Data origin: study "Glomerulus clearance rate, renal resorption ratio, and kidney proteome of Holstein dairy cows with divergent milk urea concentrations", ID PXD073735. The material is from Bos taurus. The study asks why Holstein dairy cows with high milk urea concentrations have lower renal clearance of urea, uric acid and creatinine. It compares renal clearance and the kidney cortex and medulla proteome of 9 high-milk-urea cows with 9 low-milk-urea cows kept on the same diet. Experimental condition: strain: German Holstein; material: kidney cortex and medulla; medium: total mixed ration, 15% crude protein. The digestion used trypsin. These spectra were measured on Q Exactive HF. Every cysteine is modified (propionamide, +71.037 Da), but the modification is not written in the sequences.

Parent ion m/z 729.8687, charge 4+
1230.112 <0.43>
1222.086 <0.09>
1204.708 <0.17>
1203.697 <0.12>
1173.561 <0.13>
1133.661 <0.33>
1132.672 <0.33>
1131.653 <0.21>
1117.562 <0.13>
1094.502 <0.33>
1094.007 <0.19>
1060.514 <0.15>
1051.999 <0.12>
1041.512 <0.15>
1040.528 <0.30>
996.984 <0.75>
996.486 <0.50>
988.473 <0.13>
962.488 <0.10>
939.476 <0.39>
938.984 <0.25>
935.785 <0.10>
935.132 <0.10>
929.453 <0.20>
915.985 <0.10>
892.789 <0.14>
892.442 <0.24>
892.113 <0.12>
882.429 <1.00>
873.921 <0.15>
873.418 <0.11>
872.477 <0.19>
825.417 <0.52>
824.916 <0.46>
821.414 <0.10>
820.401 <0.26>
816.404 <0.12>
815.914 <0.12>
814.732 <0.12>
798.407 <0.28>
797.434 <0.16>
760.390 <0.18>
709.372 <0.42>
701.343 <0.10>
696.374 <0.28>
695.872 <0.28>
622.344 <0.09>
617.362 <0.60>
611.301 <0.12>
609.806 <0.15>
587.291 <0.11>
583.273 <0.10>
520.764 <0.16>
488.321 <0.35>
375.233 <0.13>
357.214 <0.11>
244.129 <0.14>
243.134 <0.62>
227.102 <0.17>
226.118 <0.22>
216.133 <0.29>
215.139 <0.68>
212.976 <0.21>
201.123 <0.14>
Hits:
* LESKPELQDLDEEFRENNIEIVTR (high, 99%)
Mods: none
Molecular formula: C125H202N34O46
Backbone bonds with an ion: 15 of 23
Species: Bos taurus
Assignments: {"internal VT": 201.123, "a2": 215.139, "internal SK": 216.133, "internal PE": 227.102, "b2": 243.134, "y6-NH3(2+)": 357.214, "y3": 375.233, "y4": 488.321, "b9(2+)": 520.764, "internal PELQD": 583.273, "y5": 617.362, "y10(2+)": 622.344, "y11(2+)": 695.872, "y11(2+) 13C": 696.374, "y12(2+)": 760.390, "b7": 797.434, "y13-H2O(2+)": 815.914, "y13-NH3(2+)": 816.404, "y20(3+)": 820.401, "y13(2+)": 824.916, "y13(2+) 13C": 825.417, "y14-H2O(2+)": 873.418, "y14-NH3(2+)": 873.921, "y14(2+)": 882.429, "y22(3+)": 892.113, "y22(3+) 13C": 892.442, "y23(3+)": 935.132, "y15(2+)": 938.984, "y16(2+)": 996.486, "y16(2+) 13C": 996.984, "b9": 1040.528, "y17-NH3(2+)": 1051.999, "y17(2+)": 1060.514, "b18(2+)": 1094.007, "b18(2+) 13C": 1094.502, "y20(2+)": 1230.112}